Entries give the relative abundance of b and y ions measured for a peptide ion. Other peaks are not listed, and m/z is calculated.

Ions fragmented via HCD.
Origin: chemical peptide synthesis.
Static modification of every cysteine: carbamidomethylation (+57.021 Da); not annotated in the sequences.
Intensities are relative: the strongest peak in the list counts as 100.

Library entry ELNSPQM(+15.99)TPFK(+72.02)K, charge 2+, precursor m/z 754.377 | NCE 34
147.113:100.0 [y1]
243.134:42.1 [b2]
347.229:64.6 [y2]
357.177:54.4 [b3]
494.297:66.5 [y3]
541.262:12.3 [b5]

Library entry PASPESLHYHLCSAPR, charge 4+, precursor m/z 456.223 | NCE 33
169.097:79.3 [b2]
175.119:100.0 [y1]
256.129:30.7 [b3]
272.172:27.3 [y2]
343.209:14.0 [y3]
420.711:16.0 [y7(2+)]
430.241:53.9 [y4]
482.225:12.5 [b5]
502.243:16.1 [y8(2+)]
522.921:46.2 [y13(3+)]
569.257:14.3 [b6]
570.772:53.8 [y9(2+)]
590.271:82.4 [y5]
627.314:12.6 [y10(2+)]
670.830:60.1 [y11(2+)]
703.356:61.7 [y6]
735.351:36.9 [y12(2+)]
740.338:7.5 [b13(2+)]
783.878:23.7 [y13(2+)]
840.414:69.9 [y7]
1003.478:55.4 [y8]
1140.537:11.1 [y9]

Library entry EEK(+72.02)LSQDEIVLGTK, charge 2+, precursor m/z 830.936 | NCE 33
147.113:17.0 [y1]
248.160:6.2 [y2]
259.092:11.4 [b2]
305.182:29.4 [y3]
418.266:50.1 [y4]
459.209:50.0 [b3]
517.334:22.5 [y5]
630.419:11.0 [y6]
759.461:11.2 [y7]
787.383:5.6 [b6]
874.488:24.7 [y8]
1002.547:14.7 [y9]
1089.579:100.0 [y10]
1202.663:46.4 [y11]
1402.779:5.7 [y12]

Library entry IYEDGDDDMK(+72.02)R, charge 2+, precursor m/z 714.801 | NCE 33
175.119:28.9 [y1]
277.155:31.2 [b2]
375.235:12.2 [y2]
406.197:2.8 [b3]
506.276:26.8 [y3]
621.302:24.7 [y4]
658.259:2.1 [y10(2+)]
736.329:30.0 [y5]
851.356:9.9 [y6]
908.378:67.1 [y7]
1023.405:86.6 [y8]
1152.447:100.0 [y9]
1315.511:36.7 [y10]

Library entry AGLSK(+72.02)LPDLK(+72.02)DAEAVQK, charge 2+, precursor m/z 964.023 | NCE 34
129.066:3.9 [b2]
147.113:14.7 [y1]
242.150:36.3 [b3]
275.171:22.2 [y2]
329.182:19.9 [b4]
374.240:12.0 [y3]
445.277:30.1 [y4]
484.277:4.9 [b9(2+)]
529.298:25.7 [b5]
574.320:14.3 [y5]
642.382:6.2 [b6]
643.335:6.5 [y11(2+)]
645.357:29.3 [y6]
760.384:21.8 [y7]
960.500:10.0 [y8]
1073.584:14.6 [y9]
1188.611:6.3 [y10]
1285.663:100.0 [y11]
1398.747:12.3 [y12]